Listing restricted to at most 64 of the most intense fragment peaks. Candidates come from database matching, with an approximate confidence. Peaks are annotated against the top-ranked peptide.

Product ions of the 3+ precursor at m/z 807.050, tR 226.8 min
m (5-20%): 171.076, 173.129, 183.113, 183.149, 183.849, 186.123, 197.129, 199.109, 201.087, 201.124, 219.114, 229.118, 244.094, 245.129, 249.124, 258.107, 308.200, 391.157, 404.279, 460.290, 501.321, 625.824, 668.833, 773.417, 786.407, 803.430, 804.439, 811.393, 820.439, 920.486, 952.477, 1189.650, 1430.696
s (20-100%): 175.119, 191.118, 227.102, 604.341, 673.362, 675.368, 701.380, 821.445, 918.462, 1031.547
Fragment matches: y1 at 175.119; y4 at 460.290; y6 at 604.341; y7 at 675.368; y8 at 803.430; y9 at 918.462; y10 at 1031.547; b2 at 219.114; y8-NH3 at 786.407; a2 at 191.118; int. LD-CO at 201.124; int. LD at 229.118; int. NE at 244.094; y8 isotope at 804.439
Call: AFEYNMQIFNELDQAGSTLAR with an M+1 precursor [0.35]; AFEYN(deam)MQIFNELDQAGSTLAR [0.20]; AFEYNMQIFN(deam)ELDQAGSTLAR [0.15]; AFEYNMQ(deam)IFNELDQAGSTLAR [0.15]
Protein match: Heme oxygenase 2 (HMOX2, P30519)
Location: 226-246
Taxon: Homo sapiens

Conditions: Taxon: Homo sapiens. Sample details: material: colon mucosa biopsy (sigmoid); clinical group: ulcerative colitis (non-inflamed tissue); method: nanoLC C18, Q Exactive Plus, positive DDA, label-free. Cleaved with trypsin. Fragmented using HCD.